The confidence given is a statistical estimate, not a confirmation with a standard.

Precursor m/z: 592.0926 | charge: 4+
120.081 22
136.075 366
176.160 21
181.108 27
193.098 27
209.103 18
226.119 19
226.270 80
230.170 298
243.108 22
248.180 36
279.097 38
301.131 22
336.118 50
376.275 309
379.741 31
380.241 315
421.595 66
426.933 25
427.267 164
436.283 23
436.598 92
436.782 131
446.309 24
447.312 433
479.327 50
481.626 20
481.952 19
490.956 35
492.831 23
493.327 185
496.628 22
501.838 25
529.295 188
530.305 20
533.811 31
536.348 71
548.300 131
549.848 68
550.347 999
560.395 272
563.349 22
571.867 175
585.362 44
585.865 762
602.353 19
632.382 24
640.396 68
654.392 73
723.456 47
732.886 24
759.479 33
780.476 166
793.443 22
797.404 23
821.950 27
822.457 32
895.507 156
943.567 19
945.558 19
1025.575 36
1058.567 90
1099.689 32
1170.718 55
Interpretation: [TMT6plex]-K[TMT6plex]GDLLNAHYDGYLAK[TMT6plex]
Conf.: confident, 99%
Other possibilities: none
Molecular formula: C100[13C]12H176N23[15N]3O29 | Theoretical neutral mass: 2364.3410 Da | Mass error: +0.1 ppm | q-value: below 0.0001 | Protein match: Peptidyl-prolyl cis-trans isomerase FKBP7 (FKBP7, Q9Y680) | Precursor neutral mass: 2364.341 Da | Order not shown by the fragments: K1-D3
Marked peaks: Y immonium = 136.075, int. AH-CO = 181.108, int. AH = 209.103, cleaved tag = 230.170, int. YD = 279.097, int. HY = 301.131, int. YDG = 336.118, y1 = 376.275, b3^2+ = 380.241, b8^3+ = 436.598, b4^2+ = 436.782, y2 = 447.312, b9^3+ = 490.956, b5^2+ = 493.327, b10^3+ = 529.295, b11^3+ = 548.300, b6^2+ = 550.347, y3 = 560.395, b7^2+ = 585.865, b8^2+ = 654.392, y4 = 723.456, b3 = 759.479, y5 = 780.476, b10^2+ = 793.443, b11^2+ = 821.950, b11^2+ isotope = 822.457, y6 = 895.507, y7 = 1058.567, b6 = 1099.689, b7 = 1170.718

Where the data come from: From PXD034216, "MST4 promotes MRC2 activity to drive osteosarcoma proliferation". Sample from Homo sapiens. Sample details: strain: SaOS-2; material: osteosarcoma cells; tmt mix: MST4 overexpression and empty vector control, three replicates each. The proteins had been digested by trypsin. Instrument used: Orbitrap Fusion. Fragmentation used: HCD.